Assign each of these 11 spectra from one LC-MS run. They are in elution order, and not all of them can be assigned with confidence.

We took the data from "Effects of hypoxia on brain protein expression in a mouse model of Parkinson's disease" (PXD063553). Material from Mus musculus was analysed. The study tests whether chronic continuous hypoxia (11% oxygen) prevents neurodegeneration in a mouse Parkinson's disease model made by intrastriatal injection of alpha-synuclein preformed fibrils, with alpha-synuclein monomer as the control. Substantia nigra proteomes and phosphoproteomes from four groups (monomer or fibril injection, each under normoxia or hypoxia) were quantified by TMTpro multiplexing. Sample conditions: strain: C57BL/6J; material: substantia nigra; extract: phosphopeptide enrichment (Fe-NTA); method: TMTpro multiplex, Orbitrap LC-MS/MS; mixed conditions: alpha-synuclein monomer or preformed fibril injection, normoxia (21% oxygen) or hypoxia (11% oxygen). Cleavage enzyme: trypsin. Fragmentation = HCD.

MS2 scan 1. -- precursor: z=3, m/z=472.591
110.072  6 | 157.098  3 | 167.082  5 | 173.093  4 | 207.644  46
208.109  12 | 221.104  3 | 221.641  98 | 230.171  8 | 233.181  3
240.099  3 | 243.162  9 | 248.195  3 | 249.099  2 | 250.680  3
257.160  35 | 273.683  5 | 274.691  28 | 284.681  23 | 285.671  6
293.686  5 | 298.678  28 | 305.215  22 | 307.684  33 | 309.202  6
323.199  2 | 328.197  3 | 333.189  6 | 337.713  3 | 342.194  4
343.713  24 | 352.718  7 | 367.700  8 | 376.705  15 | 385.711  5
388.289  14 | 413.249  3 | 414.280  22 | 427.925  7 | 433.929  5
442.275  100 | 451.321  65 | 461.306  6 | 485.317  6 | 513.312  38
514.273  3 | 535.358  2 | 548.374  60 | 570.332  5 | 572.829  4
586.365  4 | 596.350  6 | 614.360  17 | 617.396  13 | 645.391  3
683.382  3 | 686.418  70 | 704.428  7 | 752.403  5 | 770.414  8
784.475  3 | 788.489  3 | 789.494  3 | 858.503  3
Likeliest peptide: [TMTpro]-HATSS[Phospho]PK[TMTpro] (confidence 0.95)
Monoisotopic mass: 1414.7467 Da
Bonds covered: 5 of 6
Observed mass: 1414.751 Da
Order not fixed by the main ion series: S4-S5
Labelled peaks: 110.072 -> immonium H, 173.093 -> int AT, 221.641 -> b1²⁺, 257.160 -> b2²⁺, 274.691 -> y2²⁺, 298.678 -> b3-H2O²⁺, 305.215 -> tag ion, 307.684 -> b3²⁺, 309.202 -> y3-H3PO4²⁺, 342.194 -> b4-H2O²⁺, 352.718 -> y4-H3PO4²⁺, 385.711 -> b5-H3PO4²⁺, 414.280 -> a1, 442.275 -> b1, 451.321 -> y1, 485.317 -> a2, 513.312 -> b2, 548.374 -> y2, 586.365 -> a3, 596.350 -> b3-H2O, 614.360 -> b3, 617.396 -> y3-H3PO4, 683.382 -> b4-H2O, 704.428 -> y4-H3PO4, 770.414 -> b5-H3PO4

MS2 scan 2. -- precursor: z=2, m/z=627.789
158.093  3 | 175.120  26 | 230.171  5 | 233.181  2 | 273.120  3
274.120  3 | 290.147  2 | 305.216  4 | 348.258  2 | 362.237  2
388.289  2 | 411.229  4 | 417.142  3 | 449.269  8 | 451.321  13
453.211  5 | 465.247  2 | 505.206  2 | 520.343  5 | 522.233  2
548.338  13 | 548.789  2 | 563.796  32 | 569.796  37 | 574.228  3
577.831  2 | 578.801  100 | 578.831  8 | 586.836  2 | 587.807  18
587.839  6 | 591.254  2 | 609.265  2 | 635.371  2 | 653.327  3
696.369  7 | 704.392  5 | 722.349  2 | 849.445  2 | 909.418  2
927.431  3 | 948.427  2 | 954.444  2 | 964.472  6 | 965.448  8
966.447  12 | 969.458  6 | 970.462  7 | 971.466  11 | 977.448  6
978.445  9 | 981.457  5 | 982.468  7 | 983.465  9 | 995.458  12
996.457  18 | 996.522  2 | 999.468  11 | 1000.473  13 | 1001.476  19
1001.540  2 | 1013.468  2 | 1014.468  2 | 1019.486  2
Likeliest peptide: [TMTpro]-GSVSS[Phospho]YDR (confidence 0.98)
Monoisotopic mass: 1253.5614 Da
Bonds covered: 7 of 7
Observed mass: 1253.563 Da
Order not fixed by the main ion series: none
Labelled peaks: 158.093 -> y1-NH3, 175.120 -> y1, 273.120 -> y2-NH3, 290.147 -> y2, 305.216 -> tag ion, 362.237 -> b1, 449.269 -> b2, 453.211 -> y3, 520.343 -> a3, 522.233 -> y4-H3PO4, 548.338 -> b3, 578.801 -> precursor-H3PO4²⁺, 609.265 -> y5-H3PO4, 635.371 -> b4, 704.392 -> b5-H3PO4

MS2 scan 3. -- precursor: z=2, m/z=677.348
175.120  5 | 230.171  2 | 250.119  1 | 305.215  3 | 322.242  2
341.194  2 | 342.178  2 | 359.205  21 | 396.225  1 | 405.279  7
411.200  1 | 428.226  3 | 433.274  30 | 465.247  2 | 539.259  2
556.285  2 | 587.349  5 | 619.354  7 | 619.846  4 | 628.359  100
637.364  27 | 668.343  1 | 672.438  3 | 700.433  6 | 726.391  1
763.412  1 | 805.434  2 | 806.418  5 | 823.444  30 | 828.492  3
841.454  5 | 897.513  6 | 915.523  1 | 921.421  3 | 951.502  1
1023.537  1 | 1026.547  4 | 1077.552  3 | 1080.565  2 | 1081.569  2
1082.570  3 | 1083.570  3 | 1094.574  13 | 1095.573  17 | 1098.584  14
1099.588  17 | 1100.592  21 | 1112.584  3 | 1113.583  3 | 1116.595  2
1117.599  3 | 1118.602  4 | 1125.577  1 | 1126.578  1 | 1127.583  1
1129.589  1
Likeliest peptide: [TMTpro]-QPGIQS[Phospho]PSR (confidence 0.99)
Monoisotopic mass: 1352.6774 Da
Bonds covered: 6 of 8
Observed mass: 1352.681 Da
Order not fixed by the main ion series: P2-G3, P7-S8
Labelled peaks: 175.120 -> y1, 305.215 -> tag ion, 341.194 -> y3-H2O, 342.178 -> y3-NH3, 359.205 -> y3, 396.225 -> int PGIQ, 405.279 -> a1, 428.226 -> y4-H3PO4, 433.274 -> b1, 556.285 -> y5-H3PO4, 587.349 -> b3, 628.359 -> precursor-H3PO4²⁺, 668.343 -> precursor-H2O²⁺, 672.438 -> a4, 700.433 -> b4, 726.391 -> y7-H3PO4, 823.444 -> y8-H3PO4, 828.492 -> b5, 897.513 -> b6-H3PO4, 921.421 -> y8

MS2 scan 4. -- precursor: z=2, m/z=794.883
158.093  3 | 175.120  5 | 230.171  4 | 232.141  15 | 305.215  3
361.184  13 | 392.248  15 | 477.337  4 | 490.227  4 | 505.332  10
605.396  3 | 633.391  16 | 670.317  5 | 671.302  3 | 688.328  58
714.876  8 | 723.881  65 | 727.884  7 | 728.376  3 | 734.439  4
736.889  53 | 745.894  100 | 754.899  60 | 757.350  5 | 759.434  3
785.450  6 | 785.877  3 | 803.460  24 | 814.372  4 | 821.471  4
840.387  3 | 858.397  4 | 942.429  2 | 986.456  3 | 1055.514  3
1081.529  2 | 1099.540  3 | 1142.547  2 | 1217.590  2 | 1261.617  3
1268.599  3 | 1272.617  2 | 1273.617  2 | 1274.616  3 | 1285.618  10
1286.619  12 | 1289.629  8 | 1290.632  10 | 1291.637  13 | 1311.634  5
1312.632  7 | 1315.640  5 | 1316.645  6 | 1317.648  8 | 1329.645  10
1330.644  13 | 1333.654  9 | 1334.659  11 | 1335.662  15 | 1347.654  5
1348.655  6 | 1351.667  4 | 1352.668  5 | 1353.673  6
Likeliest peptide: [TMTpro]-SIQTS[Phospho]PTEEGR (confidence 0.99)
Monoisotopic mass: 1587.7466 Da
Bonds covered: 9 of 10
Observed mass: 1587.751 Da
Order not fixed by the main ion series: P6-T7
Labelled peaks: 158.093 -> y1-NH3, 175.120 -> y1, 232.141 -> y2, 305.215 -> tag ion, 361.184 -> y3, 392.248 -> b1, 477.337 -> a2, 490.227 -> y4, 505.332 -> b2, 605.396 -> a3, 633.391 -> b3, 670.317 -> y6-H2O, 671.302 -> y6-NH3, 688.328 -> y6, 734.439 -> b4, 745.894 -> precursor-H3PO4²⁺, 757.350 -> y7-H3PO4, 785.877 -> precursor-H2O²⁺, 803.460 -> b5-H3PO4, 858.397 -> y8-H3PO4, 986.456 -> y9-H3PO4, 1081.529 -> b7-H2O, 1099.540 -> b7

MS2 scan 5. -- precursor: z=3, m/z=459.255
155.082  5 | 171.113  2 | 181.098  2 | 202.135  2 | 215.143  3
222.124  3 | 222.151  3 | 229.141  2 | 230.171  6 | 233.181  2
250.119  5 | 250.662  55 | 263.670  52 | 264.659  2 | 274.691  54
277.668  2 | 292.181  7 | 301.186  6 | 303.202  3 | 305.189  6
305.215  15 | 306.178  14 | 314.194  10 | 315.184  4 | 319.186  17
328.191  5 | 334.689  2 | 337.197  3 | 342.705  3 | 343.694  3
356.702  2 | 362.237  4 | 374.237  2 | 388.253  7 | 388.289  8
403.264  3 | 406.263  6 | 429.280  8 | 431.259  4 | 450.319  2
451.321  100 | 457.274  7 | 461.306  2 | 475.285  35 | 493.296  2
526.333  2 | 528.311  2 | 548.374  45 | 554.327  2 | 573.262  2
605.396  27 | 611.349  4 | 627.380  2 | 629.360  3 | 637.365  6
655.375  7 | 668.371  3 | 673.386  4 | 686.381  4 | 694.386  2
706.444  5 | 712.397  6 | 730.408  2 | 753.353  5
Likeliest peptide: [TMTpro]-TS[Phospho]PTGPK[TMTpro] (confidence 0.98)
Monoisotopic mass: 1374.7405 Da
Bonds covered: 6 of 6
Observed mass: 1374.743 Da
Order not fixed by the main ion series: none
Labelled peaks: 155.082 -> int GP, 274.691 -> y2²⁺, 303.202 -> y3²⁺, 305.215 -> tag ion, 406.263 -> b1, 451.321 -> y1, 475.285 -> b2-H3PO4, 548.374 -> y2, 573.262 -> b2, 605.396 -> y3, 673.386 -> b4-H3PO4, 706.444 -> y4, 730.408 -> b5-H3PO4, 753.353 -> b4-H2O

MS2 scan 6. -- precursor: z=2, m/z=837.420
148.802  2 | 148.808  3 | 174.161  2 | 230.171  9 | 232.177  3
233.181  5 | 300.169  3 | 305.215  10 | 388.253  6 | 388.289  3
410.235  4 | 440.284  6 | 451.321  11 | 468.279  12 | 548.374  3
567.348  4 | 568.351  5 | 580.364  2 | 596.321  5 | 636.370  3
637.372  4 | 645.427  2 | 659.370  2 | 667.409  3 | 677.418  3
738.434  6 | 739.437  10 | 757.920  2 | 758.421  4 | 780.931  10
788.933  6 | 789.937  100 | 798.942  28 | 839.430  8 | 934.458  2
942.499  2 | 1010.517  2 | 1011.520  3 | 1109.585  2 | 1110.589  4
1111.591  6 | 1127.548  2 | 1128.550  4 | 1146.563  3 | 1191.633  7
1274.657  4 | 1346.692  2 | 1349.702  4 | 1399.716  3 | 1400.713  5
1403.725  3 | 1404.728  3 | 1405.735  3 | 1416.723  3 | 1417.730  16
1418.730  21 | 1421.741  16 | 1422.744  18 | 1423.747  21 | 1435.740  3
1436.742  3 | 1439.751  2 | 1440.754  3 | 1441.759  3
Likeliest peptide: [TMTpro]-YVS[Phospho]SDGTEK[TMTpro] (confidence 0.65) / [TMTpro]-YVSS[Phospho]DGTEK[TMTpro] (confidence 0.20)
Observed mass: 1672.825 Da
Labelled peaks, taking the likeliest candidate: 305.215 -> tag ion, 440.284 -> a1, 451.321 -> y1, 468.279 -> b1, 567.348 -> b2, 580.364 -> y2, 636.370 -> b3-H3PO4, 738.434 -> y4

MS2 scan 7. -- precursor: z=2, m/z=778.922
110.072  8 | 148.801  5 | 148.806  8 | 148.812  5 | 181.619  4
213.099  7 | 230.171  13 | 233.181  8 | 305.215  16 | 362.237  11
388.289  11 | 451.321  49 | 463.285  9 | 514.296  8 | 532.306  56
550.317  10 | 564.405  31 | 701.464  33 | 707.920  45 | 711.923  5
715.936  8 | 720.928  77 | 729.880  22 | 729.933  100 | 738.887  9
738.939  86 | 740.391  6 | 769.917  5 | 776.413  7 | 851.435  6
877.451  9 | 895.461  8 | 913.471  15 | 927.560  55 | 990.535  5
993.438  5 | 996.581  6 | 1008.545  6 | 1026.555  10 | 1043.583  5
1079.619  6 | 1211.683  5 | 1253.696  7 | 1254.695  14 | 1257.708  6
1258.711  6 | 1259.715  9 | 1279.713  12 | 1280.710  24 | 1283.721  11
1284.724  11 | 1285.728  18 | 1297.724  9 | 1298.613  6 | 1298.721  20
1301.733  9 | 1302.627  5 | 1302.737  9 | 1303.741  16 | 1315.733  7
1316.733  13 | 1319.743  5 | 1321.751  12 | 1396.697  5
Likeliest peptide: [TMTpro]-GTS[Phospho]PEHLK[TMTpro] (confidence 0.99)
Monoisotopic mass: 1555.8257 Da
Bonds covered: 6 of 7
Observed mass: 1555.829 Da
Order not fixed by the main ion series: P4-E5
Labelled peaks: 110.072 -> immonium H, 305.215 -> tag ion, 362.237 -> b1, 451.321 -> y1, 463.285 -> b2, 532.306 -> b3-H3PO4, 564.405 -> y2, 701.464 -> y3, 729.933 -> precursor-H3PO4²⁺, 769.917 -> precursor-H2O²⁺, 895.461 -> b6-H3PO4, 927.560 -> y5, 993.438 -> b6, 996.581 -> y6-H3PO4, 1008.545 -> b7-H3PO4

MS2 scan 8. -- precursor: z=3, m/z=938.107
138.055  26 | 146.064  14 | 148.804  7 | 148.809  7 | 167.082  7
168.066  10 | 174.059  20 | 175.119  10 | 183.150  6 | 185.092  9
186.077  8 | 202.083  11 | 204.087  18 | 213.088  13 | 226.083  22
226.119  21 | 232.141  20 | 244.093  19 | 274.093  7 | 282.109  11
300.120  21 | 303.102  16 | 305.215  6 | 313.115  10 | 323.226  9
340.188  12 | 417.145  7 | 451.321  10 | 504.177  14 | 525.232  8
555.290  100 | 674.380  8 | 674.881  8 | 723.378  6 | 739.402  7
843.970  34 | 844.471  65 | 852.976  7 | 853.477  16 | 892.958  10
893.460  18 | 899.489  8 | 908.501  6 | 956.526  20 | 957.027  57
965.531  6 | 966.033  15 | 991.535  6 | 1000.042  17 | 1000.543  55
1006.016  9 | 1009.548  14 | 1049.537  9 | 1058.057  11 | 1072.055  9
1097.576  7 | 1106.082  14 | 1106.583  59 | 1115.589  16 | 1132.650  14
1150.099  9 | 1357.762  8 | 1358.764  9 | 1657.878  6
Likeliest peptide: [Acetyl]-MENSPDSPQPLELGVAAGRVS[Phospho]PPEGR (confidence 0.90)
Monoisotopic mass: 2811.2899 Da
Bonds covered: 8 of 25
Observed mass: 2811.299 Da
Order not fixed by the main ion series: P5-Q9, P10-S21, P22-E24
Labelled peaks: 146.064 -> a1, 174.059 -> b1, 175.119 -> y1, 232.141 -> y2, 282.109 -> int SPD-H2O, 300.120 -> int SPD, 303.102 -> b2, 340.188 -> int PLE, 417.145 -> b3, 504.177 -> b4, 525.232 -> int PDSPQ, 555.290 -> y5, 674.380 -> y14-H3PO4²⁺, 674.881 -> y14-H3PO4²⁺ 13C, 843.970 -> y17-H3PO4²⁺, 844.471 -> y17-H3PO4²⁺ 13C, 892.958 -> y17²⁺, 893.460 -> y17²⁺ 13C, 956.526 -> y19-H3PO4²⁺, 1000.042 -> y20-H3PO4²⁺, 1106.082 -> y22-H3PO4²⁺

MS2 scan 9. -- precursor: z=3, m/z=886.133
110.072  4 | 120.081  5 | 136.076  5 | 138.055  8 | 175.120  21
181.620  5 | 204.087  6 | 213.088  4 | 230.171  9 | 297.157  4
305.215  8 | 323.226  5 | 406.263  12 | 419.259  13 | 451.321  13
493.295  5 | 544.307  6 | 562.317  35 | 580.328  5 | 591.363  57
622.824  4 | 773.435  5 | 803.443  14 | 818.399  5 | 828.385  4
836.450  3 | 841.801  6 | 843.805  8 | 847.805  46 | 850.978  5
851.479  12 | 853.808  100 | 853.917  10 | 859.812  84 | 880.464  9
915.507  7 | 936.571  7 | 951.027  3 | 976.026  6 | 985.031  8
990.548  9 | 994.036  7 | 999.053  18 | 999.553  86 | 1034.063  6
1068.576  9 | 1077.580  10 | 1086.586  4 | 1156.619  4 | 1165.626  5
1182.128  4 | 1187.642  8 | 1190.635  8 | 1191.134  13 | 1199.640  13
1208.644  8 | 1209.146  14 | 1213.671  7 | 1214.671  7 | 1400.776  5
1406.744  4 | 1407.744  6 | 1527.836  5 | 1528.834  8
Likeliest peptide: [TMTpro]-TSS[Phospho]PAQGVGASVSALRPDLGFVR (confidence 0.90)
Monoisotopic mass: 2655.3706 Da
Bonds covered: 8 of 22
Observed mass: 2655.377 Da
Order not fixed by the main ion series: P4-A5, G7-R16, P17-D18, L19-V22
Labelled peaks: 120.081 -> immonium F, 175.120 -> y1, 297.157 -> int PAQ, 305.215 -> tag ion, 406.263 -> b1, 493.295 -> b2, 562.317 -> b3-H3PO4, 591.363 -> y5, 803.443 -> y7, 828.385 -> b5, 850.978 -> y17²⁺, 880.464 -> precursor-NH3³⁺, 990.548 -> y20-NH3²⁺, 999.053 -> y20²⁺, 1213.671 -> y11-NH3, 1214.671 -> y11-NH3 13C, 1527.836 -> y15-NH3, 1528.834 -> y15-NH3 13C

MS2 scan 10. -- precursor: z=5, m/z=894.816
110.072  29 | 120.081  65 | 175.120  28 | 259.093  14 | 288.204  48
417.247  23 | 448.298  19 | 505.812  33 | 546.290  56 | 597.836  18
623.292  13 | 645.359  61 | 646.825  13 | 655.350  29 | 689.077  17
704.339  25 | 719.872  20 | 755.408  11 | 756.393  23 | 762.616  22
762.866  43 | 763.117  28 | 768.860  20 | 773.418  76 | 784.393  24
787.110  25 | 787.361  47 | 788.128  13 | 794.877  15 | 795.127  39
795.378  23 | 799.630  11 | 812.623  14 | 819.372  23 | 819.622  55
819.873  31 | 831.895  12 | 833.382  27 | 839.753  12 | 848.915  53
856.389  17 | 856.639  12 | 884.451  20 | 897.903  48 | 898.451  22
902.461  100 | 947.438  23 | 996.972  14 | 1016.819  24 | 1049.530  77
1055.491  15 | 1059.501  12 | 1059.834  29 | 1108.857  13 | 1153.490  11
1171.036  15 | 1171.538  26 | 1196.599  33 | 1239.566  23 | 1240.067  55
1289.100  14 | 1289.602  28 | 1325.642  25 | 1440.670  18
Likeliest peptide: [TMTpro]-SAK[TMTpro]DS[Phospho]DDEEEVVHVDRDHFMDEFFEQVEEIR (confidence 0.85) / [TMTpro]-S[Phospho]AK[TMTpro]DSDDEEEVVHVDRDHFMDEFFEQVEEIR (confidence 0.10)
Monoisotopic mass: 4469.0292 Da
Bonds covered: 21 of 30
Observed mass: 4469.044 Da
Order not fixed by the main ion series: S1-K3, S5-D6, V14-M20
Labelled peaks, taking the likeliest candidate: 110.072 -> immonium H, 120.081 -> immonium F, 175.120 -> y1, 259.093 -> int EE, 288.204 -> y2, 417.247 -> y3, 448.298 -> b3²⁺, 505.812 -> b4²⁺, 546.290 -> y4, 597.836 -> b6-H3PO4²⁺, 645.359 -> y5, 646.825 -> b6²⁺, 655.350 -> b7-H3PO4²⁺, 704.339 -> b7²⁺, 719.872 -> b8-H3PO4²⁺, 755.408 -> y6-H2O, 756.393 -> y6-NH3, 768.860 -> b8²⁺, 773.418 -> y6, 784.393 -> b9-H3PO4²⁺, 833.382 -> b9²⁺, 848.915 -> b10-H3PO4²⁺, 884.451 -> y7-H2O, 897.903 -> b10²⁺, 898.451 -> b11-H3PO4²⁺, 902.461 -> y7, 947.438 -> b11²⁺, 996.972 -> b12²⁺, 1049.530 -> y8, 1171.036 -> y18²⁺, 1171.538 -> y18²⁺ 13C, 1196.599 -> y9, 1239.566 -> y19²⁺, 1240.067 -> y19²⁺ 13C, 1289.100 -> y20²⁺, 1289.602 -> y20²⁺ 13C, 1325.642 -> y10, 1440.670 -> y11

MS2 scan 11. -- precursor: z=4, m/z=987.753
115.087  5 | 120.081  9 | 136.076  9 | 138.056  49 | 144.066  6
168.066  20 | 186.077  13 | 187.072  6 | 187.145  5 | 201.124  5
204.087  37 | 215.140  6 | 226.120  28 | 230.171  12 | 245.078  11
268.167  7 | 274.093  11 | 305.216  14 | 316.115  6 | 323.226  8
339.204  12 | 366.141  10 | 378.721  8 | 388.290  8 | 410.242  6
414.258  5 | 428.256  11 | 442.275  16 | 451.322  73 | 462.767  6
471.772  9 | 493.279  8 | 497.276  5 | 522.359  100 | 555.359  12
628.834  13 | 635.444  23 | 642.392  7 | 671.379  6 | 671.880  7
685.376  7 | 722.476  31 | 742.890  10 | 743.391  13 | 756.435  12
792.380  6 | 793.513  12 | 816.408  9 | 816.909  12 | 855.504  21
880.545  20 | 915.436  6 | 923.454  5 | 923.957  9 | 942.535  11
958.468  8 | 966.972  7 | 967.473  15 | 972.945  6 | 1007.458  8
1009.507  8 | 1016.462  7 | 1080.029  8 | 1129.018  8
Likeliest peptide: [TMTpro]-HLSNVSSTGS[Phospho]IDM[Oxidation]VDSPQLATLADEVSASLAK[TMTpro] (confidence 0.40) / [TMTpro]-HLSNVSS[Phospho]TGSIDM[Oxidation]VDSPQLATLADEVSASLAK[TMTpro] (confidence 0.35) / [TMTpro]-HLSNVSST[Phospho]GSIDM[Oxidation]VDSPQLATLADEVSASLAK[TMTpro] (confidence 0.20)
Observed mass: 3946.983 Da
Labelled peaks, taking the likeliest candidate: 187.072 -> int AD, 187.145 -> int TL-CO, 201.124 -> int LS, 215.140 -> int TL, 226.120 -> int PQ, 245.078 -> int DE, 305.216 -> tag ion, 316.115 -> int ADE, 339.204 -> int PQL, 378.721 -> b4²⁺, 410.242 -> int PQLA, 428.256 -> b5²⁺, 442.275 -> b1, 451.322 -> y1, 462.767 -> b6-H2O²⁺, 471.772 -> b6²⁺, 522.359 -> y2, 555.359 -> b2, 628.834 -> b10-H3PO4²⁺, 635.444 -> y3, 642.392 -> b3, 685.376 -> b11-H3PO4²⁺, 722.476 -> y4, 742.890 -> b12-H3PO4²⁺, 743.391 -> b12-H3PO4²⁺ 13C, 756.435 -> b4, 793.513 -> y5, 816.408 -> b13-H3PO4²⁺, 816.909 -> b13-H3PO4²⁺ 13C, 855.504 -> b5, 880.545 -> y6, 923.454 -> b15-H3PO4²⁺, 923.957 -> b15-H3PO4²⁺ 13C, 942.535 -> b6, 966.972 -> b16-H3PO4²⁺, 967.473 -> b16-H3PO4²⁺ 13C